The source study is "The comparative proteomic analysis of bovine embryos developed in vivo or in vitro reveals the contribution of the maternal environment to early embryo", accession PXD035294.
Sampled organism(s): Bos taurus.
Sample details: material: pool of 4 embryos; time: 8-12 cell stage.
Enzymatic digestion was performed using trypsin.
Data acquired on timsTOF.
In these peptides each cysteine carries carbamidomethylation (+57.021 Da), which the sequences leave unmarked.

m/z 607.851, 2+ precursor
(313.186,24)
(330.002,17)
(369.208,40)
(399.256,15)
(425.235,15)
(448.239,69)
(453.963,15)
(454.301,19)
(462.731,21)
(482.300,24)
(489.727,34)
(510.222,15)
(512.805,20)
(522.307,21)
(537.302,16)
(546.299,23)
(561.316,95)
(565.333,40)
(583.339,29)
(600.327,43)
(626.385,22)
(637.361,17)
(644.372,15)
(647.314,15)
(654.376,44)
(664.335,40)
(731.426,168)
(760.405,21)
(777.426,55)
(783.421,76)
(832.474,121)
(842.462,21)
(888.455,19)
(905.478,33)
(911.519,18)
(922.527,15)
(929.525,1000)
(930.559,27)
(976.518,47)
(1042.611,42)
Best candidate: TALPTGLLTAEK
P(correct): 0.99
Other possibilities: none close
Share of listed intensity explained: 70% | Backbone bonds with an ion: 6 of 11 | Protein match: Coiled-coil domain-containing protein 93 (CCDC93, A0AAA9RRF6) | Taxon: Bos taurus | Neutral mass: 1213.687 Da | Order taken from the database: T1-A2, G6-L7, T9-K12
Ions assigned: 369.208 = internal LPTG, 399.256 = internal LLTA, 448.239 = y4, 512.805 = y10-H2O++, 561.316 = y5, 583.339 = internal PTGLLT, 626.385 = a7, 654.376 = b7, 731.426 = y7, 832.474 = y8, 911.519 = y9-H2O, 929.525 = y9, 1042.611 = y10